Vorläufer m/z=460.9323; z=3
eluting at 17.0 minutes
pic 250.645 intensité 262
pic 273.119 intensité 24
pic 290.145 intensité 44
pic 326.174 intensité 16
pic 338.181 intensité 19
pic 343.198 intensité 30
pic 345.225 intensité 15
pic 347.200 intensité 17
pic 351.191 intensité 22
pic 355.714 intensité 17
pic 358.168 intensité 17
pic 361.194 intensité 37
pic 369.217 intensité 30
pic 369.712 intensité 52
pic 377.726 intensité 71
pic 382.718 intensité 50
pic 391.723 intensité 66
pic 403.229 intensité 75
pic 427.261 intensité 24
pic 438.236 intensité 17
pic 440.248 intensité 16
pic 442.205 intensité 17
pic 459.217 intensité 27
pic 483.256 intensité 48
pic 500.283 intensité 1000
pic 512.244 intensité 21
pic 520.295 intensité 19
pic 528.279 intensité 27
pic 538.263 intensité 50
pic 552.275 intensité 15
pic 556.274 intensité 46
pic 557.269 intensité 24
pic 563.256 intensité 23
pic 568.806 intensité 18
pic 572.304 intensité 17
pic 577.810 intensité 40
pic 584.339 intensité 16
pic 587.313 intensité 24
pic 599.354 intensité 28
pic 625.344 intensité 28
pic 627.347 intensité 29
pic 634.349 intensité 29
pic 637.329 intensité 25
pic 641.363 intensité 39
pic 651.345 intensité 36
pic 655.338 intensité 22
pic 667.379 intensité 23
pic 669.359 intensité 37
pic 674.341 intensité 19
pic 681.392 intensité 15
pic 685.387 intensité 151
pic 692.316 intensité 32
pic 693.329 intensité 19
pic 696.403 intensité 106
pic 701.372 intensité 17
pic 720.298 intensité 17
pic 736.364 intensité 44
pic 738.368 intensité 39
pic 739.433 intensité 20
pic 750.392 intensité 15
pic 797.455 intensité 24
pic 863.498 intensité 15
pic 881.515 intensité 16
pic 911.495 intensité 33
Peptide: IIDKNTPVPIDR
Assignment confidence: 99%
Competing matches: none
Molecular formula: C61H105N17O19
Calculated monoisotopic mass: 1379.7773 Da
Error: -1.6 ppm
Share of listed intensity explained: 68%
Backbone bonds with an ion: 10 of 11
Source protein: Chaperone protein DnaK (MXAN_2747, Q1D8Q9)
Organism: Myxococcus xanthus
Fragment assignments: [(290.145, "y(2) +DR"), (403.229, "y(3) +I"), (500.283, "y(4) +P"), (250.645, "y(4) 2+"), (599.354, "y(5) +V"), (696.403, "y(6) +P"), (797.455, "y(7) +T"), (911.495, "y(8) +N"), (520.295, "y(9) 2+ +K"), (347.200, "y(9) 3+"), (577.810, "y(10) 2+ +D"), (634.349, "y(11) 2+ +I"), (584.339, "b(5)"), (685.387, "b(6) +T"), (343.198, "b(6) 2+"), (391.723, "b(7) 2+ +P"), (881.515, "b(8) +V"), (273.119, "y(2)-NH3"), (483.256, "y(4)-NH3"), (568.806, "y(10)-H2O 2+"), (625.344, "y(11)-H2O 2+"), (667.379, "b(6)-H2O"), (382.718, "b(7)-H2O 2+"), (863.498, "b(8)-H2O"), (459.217, "int. DKNT")]

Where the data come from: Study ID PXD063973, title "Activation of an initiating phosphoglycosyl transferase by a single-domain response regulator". Sample source (organism): Myxococcus xanthus DK 1622. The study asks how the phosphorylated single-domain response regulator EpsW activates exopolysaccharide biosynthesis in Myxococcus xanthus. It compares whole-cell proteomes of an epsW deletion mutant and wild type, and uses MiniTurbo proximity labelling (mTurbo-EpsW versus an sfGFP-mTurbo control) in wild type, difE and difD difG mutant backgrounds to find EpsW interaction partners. Sample conditions: strain: DK1622 background; material: cells. Enzymatic digestion was performed using trypsin. Mass spectrometer: Orbitrap Exploris 480. Fragmentation method: HCD.